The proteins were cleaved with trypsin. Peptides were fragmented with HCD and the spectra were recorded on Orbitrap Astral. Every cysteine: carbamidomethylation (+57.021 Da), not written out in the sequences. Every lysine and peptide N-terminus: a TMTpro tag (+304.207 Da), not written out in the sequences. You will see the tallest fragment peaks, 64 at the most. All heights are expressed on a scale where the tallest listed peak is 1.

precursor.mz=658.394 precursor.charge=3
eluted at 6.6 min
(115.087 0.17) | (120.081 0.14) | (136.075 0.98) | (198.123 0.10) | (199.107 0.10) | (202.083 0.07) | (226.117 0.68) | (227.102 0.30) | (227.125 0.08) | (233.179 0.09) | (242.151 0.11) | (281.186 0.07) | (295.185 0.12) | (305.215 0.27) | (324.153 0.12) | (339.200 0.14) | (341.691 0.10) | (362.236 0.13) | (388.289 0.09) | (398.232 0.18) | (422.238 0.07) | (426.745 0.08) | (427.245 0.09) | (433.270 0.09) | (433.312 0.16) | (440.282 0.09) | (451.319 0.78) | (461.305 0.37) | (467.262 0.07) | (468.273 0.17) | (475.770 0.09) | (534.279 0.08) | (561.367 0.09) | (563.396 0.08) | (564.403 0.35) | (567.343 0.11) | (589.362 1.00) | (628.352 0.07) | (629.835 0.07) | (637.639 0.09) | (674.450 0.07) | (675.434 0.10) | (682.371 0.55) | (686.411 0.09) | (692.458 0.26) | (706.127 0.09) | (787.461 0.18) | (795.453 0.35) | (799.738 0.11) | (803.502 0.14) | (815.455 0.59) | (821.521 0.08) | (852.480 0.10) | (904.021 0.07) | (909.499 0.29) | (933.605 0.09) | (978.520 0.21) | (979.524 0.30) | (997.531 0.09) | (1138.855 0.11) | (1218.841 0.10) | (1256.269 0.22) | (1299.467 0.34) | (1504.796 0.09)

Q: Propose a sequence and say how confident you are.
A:
* GVQPEPQLQQLK, probability 0.99

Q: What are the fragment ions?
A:
589.362 b3
451.319 y1
815.455 b5
461.305 b2
564.403 y2
305.215 cleaved tag
692.458 y3
787.461 a5
433.312 a2
803.502 y4-NH3
339.200 internal-PQL
362.236 b1
324.153 internal-PEP
675.434 y3-NH3
561.367 a3
686.411 b4
933.605 y5
467.262 internal-PQLQ
674.450 y3-H2O

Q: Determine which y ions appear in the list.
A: y1, y2, y3 and y5.

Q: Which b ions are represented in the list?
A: b1, b2, b3, b4 and b5.